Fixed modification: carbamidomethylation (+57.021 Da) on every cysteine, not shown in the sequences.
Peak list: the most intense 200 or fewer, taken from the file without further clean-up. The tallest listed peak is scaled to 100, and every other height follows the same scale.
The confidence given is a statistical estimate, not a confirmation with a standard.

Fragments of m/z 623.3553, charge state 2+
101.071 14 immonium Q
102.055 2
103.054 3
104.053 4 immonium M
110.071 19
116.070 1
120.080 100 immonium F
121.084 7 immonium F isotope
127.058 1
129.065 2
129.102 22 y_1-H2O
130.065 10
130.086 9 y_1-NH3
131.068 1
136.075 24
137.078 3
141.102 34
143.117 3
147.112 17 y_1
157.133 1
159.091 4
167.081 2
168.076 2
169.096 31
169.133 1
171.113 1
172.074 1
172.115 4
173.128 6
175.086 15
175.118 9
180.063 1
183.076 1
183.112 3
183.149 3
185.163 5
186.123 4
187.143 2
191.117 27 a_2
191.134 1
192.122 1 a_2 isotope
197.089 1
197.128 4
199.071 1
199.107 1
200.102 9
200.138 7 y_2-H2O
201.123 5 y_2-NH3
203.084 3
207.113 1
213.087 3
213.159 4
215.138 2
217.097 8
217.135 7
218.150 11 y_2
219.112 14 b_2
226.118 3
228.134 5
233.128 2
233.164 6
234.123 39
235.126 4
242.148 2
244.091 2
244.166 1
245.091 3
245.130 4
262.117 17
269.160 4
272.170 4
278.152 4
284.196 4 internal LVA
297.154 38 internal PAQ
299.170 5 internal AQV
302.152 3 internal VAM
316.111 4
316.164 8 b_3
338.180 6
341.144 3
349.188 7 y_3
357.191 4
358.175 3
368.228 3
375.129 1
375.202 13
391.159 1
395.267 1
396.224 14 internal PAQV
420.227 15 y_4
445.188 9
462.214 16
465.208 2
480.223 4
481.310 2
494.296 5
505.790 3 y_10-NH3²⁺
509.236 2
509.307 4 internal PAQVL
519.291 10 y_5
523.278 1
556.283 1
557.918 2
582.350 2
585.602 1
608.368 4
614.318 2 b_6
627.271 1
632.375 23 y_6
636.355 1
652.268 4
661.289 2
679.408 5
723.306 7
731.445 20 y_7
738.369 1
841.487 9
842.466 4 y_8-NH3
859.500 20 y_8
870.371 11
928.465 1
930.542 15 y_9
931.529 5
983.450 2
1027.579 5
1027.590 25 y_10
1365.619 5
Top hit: FAPAQVLVAMAK
Assignment confidence: confident, 99%
Modified residues: none | Elemental formula: C58H96N14O14S | Matched intensity: 48% | Bonds covered: 10 of 11 | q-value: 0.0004 | Observed mass: 1244.696 Da | Residues whose order the peaks leave open: F1-A2

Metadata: Digestion was done with trypsin. Run on Q Exactive. Fragment peaks have been charge-reduced to 1+ wherever their charge could be determined.